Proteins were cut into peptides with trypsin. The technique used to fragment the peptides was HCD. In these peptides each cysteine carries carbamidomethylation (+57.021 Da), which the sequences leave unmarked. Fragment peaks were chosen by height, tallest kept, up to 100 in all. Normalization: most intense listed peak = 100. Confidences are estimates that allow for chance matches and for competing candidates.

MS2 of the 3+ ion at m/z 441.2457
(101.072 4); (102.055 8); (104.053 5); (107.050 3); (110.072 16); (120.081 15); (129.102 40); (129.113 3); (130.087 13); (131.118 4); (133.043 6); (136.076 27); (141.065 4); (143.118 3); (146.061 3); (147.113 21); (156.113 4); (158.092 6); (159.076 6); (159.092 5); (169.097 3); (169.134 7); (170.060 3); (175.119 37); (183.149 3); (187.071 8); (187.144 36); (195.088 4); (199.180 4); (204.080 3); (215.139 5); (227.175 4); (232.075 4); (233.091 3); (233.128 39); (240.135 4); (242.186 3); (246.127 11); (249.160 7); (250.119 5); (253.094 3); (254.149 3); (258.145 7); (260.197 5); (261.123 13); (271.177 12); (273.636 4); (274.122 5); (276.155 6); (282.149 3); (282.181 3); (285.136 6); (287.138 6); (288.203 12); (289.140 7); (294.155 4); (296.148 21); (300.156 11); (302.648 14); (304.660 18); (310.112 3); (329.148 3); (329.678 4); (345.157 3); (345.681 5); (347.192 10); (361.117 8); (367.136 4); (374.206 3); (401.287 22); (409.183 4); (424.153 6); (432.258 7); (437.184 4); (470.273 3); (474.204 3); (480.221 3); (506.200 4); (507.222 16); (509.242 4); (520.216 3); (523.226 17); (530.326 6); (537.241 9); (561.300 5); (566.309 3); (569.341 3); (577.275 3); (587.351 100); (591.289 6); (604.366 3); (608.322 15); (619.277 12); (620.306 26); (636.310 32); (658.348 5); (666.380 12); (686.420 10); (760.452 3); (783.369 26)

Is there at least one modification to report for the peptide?
None to report.

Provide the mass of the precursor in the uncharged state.
The value is 1320.715 Da, the product of (m/z − 1.00728) and 3.

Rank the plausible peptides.
VGHDNLVGEIIR (prob. 0.99)

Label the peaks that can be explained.
| m/z | ion |
|---|---|
| 175.119 | y1 |
| 288.203 | y2 |
| 401.287 | y3 |
| 530.326 | y4 |
| 587.351 | y5 |
| 686.420 | y6 |
| 294.155 | b3 |
| 409.183 | b4 |
| 523.226 | b5 |
| 636.310 | b6 |
| 158.092 | y1-NH3 |
| 271.177 | y2-NH3 |
| 569.341 | y5-H2O |
| 506.200 | b5-NH3 |
| 619.277 | b6-NH3 |
| 129.102 | a2 |
| 300.156 | internal-GEI |
| 367.136 | internal-HDN |
| 480.221 | internal-HDNL |
| 102.055 | imm(E) |
| 110.072 | imm(H) |
| 129.113 | imm(R) |

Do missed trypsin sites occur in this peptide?
Zero.

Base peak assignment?
m/z 587.351 is labelled y5, which refers to the last 5 residues (GEIIR), charge 1+.

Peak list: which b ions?
b3, b4, b5 and b6.